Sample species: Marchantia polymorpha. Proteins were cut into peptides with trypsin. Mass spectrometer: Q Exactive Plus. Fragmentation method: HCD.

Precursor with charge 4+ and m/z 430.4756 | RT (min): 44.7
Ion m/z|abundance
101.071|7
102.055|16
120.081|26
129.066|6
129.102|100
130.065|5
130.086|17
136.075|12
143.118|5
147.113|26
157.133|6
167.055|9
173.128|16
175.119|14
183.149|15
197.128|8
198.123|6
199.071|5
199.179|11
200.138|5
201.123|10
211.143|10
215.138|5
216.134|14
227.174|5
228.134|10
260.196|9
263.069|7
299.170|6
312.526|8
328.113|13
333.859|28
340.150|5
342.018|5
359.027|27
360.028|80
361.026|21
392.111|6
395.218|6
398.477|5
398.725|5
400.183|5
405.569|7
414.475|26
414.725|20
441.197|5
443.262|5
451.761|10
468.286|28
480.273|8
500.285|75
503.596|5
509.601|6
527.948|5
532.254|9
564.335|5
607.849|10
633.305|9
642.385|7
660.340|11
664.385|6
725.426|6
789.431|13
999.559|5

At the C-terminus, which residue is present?
K (lysine).

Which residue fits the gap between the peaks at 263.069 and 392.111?
Gap of 129.042 observed, consistent with residue mass 129.043 for glutamate (E).

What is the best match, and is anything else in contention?
1. M[Oxidation]DEISKPLM[Oxidation]IRPEK (prob. 0.99)

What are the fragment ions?
102.055 immonium E, 129.102 y_1-H2O, 130.086 y_1-NH3, 147.113 y_1, 199.071 b_2-CH4SO, 263.069 b_2, 328.113 b_3-CH4SO, 333.859 y_8+++, 392.111 b_3, 395.218 y_6++, 400.183 b_7-H2O++, 405.569 y_10+++, 414.475 parent-CH4SO++++, 414.725 parent-CH4SO++++ isotope, 441.197 b_4-CH4SO, 443.262 y_11+++, 451.761 y_7++, 468.286 y_8-CH4SO++, 500.285 y_8++, 564.335 y_9++, 607.849 y_10++, 642.385 y_5, 664.385 y_11++, 725.426 y_6-CH4SO, 789.431 y_6, 999.559 y_8